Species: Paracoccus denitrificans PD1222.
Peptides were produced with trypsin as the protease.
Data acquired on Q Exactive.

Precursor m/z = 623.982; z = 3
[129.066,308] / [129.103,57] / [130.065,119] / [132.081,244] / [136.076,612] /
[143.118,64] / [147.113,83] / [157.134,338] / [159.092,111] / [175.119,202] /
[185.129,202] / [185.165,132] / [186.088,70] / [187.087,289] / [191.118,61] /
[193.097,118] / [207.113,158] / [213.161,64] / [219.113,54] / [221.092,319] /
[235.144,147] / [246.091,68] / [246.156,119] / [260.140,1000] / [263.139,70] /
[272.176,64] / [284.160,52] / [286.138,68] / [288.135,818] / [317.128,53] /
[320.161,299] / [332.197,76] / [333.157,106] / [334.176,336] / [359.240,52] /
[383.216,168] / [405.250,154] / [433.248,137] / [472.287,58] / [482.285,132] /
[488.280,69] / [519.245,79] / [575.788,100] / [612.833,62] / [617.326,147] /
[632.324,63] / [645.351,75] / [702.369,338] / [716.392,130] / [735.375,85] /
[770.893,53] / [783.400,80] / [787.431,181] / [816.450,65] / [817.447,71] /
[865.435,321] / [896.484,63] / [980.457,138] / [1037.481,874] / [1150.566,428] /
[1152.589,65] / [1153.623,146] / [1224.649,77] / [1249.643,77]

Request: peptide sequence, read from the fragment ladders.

Taking the precursor at m/z 623.982 with its charge of 3+, we get a neutral mass of 1868.924 Da.

y ladder (C-terminus first), start = water + proton (19.018):
y1 175.119: +156.101 = R
y2 246.156: +71.037 = A
y3 383.216: +137.060 = H
y4 482.285: +99.069 = V
y5 645.351: +163.066 = Y
y6 702.369: +57.018 = G
y7 865.435: +163.066 = Y
y8 980.457: +115.022 = D
y9 1037.481: +57.024 = G
y10 1150.566: +113.085 = L/I
y11 1249.643: +99.077 = V
Beyond the last y ion, up to the whole peptide (MH+): 620.29 = a gap of unknown composition

These singly charged ions give only part of the sequence: (620.29 Da)VLGDYGYVHAR. L stands for leucine or isoleucine, which have the same mass.

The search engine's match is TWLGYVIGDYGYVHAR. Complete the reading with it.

620.29: TWLGY, 620.296 by calculation
The whole peptide comes to 1868.921 Da, against 1868.924 measured.

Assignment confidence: 99%
Fragment matches: 260.140 = a2 | 1037.481 = y9 | 288.135 = b2 | 136.076 = imm. Y | 1150.566 = y10 | 702.369 = y6 | 334.176 = internal LGY | 865.435 = y7 | 221.092 = internal GY | 320.161 = internal GYV | 175.119 = y1 | 383.216 = y3 | 235.144 = internal YV-CO | 980.457 = y8 | 433.248 = internal LGYV | 185.165 = internal VI-CO | 482.285 = y4 | 246.156 = y2 | 193.097 = internal GY-CO | 159.092 = imm. W | 575.788 = y10^2 | 783.400 = y14-NH3^2 | 519.245 = y9^2 | 1249.643 = y11 | 645.351 = y5 | 263.139 = internal YV | 286.138 = internal IGD | 213.161 = internal VI